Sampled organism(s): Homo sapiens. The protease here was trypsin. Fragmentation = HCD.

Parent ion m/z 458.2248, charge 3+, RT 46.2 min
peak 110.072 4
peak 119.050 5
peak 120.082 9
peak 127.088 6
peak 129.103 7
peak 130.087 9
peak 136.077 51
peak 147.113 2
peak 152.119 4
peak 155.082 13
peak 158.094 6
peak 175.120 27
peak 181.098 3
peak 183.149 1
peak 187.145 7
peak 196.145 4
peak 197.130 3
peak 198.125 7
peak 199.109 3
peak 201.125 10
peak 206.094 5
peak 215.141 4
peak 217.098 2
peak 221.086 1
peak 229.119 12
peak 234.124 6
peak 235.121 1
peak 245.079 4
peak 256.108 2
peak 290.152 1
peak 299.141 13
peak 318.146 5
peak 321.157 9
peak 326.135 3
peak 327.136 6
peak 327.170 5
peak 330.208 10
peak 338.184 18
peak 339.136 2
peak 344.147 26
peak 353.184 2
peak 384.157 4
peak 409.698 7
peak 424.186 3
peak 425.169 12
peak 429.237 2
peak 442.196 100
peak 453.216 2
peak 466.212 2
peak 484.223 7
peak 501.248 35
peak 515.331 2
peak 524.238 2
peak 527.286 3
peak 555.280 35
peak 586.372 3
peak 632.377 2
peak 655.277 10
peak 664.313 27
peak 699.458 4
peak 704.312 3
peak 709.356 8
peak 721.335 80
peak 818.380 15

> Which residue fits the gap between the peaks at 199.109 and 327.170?
A gap of 128.061 fits glutamine (Q), residue mass 128.059.

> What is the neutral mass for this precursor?
Mass (neutral) 1371.653 Da, computed as (m/z − 1.00728) × 3.

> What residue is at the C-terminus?
It is arginine (R).

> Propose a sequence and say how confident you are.
(ac)-GVQDLPGYYYR
Estimated confidence: high

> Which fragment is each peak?
175.120 is y1 | 338.184 is y2 | 501.248 is y3 | 664.313 is y4 | 721.335 is y5 | 818.380 is y6 | 409.698 is y6(2+) | 199.109 is b2 | 327.170 is b3 | 442.196 is b4 | 555.280 is b5 | 709.356 is b7 | 158.094 is y1-NH3 | 321.157 is y2-NH3 | 484.223 is y3-NH3 | 704.312 is y5-NH3 | 181.098 is b2-H2O | 424.186 is b4-H2O | 425.169 is b4-NH3 | 527.286 is a5 | 127.088 is int. PG-CO | 155.082 is int. PG | 201.125 is int. DL-CO | 229.119 is int. DL | 299.141 is int. YY-CO | 318.146 is int. PGY | 327.136 is int. YY | 384.157 is int. GYY | 136.077 is Imm-Y

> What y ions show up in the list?
y1, y2, y3, y4, y5 and y6.

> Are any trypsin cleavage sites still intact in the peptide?
There are none.

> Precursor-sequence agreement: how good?
The calculated m/z equals 458.2226; accordingly, the error equals +4.8 ppm.